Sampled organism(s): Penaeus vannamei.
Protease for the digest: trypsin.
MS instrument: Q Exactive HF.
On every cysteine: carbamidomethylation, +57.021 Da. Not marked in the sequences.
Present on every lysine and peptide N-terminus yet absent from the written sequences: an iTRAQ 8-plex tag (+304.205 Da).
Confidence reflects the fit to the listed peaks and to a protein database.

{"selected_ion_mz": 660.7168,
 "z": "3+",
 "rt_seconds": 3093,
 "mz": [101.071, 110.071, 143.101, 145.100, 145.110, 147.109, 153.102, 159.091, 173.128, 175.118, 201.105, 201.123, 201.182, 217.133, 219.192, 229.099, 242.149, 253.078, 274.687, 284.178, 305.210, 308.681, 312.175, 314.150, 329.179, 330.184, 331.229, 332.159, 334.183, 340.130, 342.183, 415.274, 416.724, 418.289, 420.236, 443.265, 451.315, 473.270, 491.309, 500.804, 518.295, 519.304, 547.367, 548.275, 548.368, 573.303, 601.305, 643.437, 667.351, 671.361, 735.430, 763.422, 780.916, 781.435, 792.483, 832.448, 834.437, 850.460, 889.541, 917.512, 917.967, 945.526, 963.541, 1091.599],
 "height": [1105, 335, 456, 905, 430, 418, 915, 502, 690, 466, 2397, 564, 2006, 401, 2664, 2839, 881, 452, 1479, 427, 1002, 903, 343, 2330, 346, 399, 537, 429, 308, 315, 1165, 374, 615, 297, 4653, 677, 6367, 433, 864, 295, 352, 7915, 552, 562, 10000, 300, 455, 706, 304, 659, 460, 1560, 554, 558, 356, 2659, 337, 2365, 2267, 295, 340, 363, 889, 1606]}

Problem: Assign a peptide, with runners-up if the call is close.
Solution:
1) DVPFSLQPMLPK (very high)

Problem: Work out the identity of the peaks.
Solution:
mz,ion
548.368,y2
519.304,b2
451.315,y1
420.236,b1
229.099,internal PM
832.448,b5-H2O
201.105,internal PM-CO
850.460,b5
314.150,internal PFS-H2O
889.541,y5
1091.599,b7
763.422,b4
274.687,y2²⁺
342.183,internal PML
101.071,imm(Q)
305.210,cleaved tag
963.541,b6
242.149,internal LQ
491.309,a2
643.437,y3-H2O
173.128,internal SL-CO
201.123,internal SL
331.229,y3²⁺
735.430,a4
332.159,internal PFS
945.526,b6-H2O
792.483,y4
329.179,internal SLQ
573.303,internal PFSLQ

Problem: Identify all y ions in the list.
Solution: y1, y2, y3, y4 and y5.

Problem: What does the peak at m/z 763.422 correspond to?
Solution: The peak at m/z 763.422 comes from b4, that is, the first 4 residues (DVPF), charge 1+.

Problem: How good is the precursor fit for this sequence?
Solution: Computed m/z 660.7198, giving -4.5 ppm error.